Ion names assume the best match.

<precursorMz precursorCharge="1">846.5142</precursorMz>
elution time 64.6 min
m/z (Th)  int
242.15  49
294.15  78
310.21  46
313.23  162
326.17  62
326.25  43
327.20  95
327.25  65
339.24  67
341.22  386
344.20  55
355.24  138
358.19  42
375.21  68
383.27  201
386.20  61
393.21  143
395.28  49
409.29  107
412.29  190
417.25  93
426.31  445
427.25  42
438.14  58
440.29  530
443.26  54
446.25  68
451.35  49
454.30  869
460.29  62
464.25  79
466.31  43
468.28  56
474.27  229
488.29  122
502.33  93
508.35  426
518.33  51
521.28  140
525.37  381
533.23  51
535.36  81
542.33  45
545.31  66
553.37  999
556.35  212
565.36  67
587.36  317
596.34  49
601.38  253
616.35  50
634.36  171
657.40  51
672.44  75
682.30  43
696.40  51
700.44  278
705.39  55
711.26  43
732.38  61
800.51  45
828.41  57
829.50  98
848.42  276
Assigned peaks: 294.15 y2+ +FQ, 464.25 y4+ +LG, 521.28 y5+ +G, 634.36 y6+ +L, 326.25 b3+ +VLL, 383.27 b4+ +G, 553.37 b6+ +LG, 700.44 b7+ +F, 446.25 y4-H2O+, 535.36 b6-H2O+, 525.37 a6+, 672.44 a7+, 829.50 precursor-NH3+, 341.22 int LGLG, 375.21 int GLGF
Proposed sequence: VLLGLGFQ
Assignment confidence: uncertain, 50%
Other contenders: VLLGAVGAF [outside chance, 25%]; LVLNLFQ [outside chance, 10%]
Precursor neutral mass: 845.507 Da

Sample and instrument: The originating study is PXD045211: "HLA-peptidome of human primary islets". The sample material stems from Homo sapiens. Enzyme field: none; sample not digested. Run on timsTOF SCP.